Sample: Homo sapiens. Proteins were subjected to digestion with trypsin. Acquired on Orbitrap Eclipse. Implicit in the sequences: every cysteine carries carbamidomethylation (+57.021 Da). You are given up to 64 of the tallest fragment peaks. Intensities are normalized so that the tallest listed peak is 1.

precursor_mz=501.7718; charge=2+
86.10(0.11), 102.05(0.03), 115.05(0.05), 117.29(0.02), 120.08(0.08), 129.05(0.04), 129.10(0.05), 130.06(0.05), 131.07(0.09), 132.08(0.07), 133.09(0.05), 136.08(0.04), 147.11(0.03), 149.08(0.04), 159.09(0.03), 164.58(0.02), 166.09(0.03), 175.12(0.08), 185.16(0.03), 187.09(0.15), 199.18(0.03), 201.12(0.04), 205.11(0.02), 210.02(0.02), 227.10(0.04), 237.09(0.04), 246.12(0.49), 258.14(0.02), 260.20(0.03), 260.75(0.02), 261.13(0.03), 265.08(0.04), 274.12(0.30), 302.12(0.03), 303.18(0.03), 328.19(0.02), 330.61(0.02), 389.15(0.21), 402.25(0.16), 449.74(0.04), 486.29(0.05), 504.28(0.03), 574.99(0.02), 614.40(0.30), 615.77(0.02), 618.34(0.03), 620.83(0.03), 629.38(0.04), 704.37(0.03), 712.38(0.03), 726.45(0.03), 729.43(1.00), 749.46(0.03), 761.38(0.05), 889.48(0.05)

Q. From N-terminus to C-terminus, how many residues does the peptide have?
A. A total of 8 residues.

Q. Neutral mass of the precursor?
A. Result 1001.529 Da; calc: (m/z − 1.00728) × 2.

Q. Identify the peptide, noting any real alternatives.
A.
- SWDIVVQR (0.95)

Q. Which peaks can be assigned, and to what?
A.
729.43 → y6
246.12 → a2
274.12 → b2
614.40 → y5
389.15 → b3
402.25 → y3
86.10 → imm. L/I
175.12 → y1
449.74 → y7-NH3 2+
159.09 → imm. W
303.18 → y2
302.12 → internal WD
328.19 → internal DIV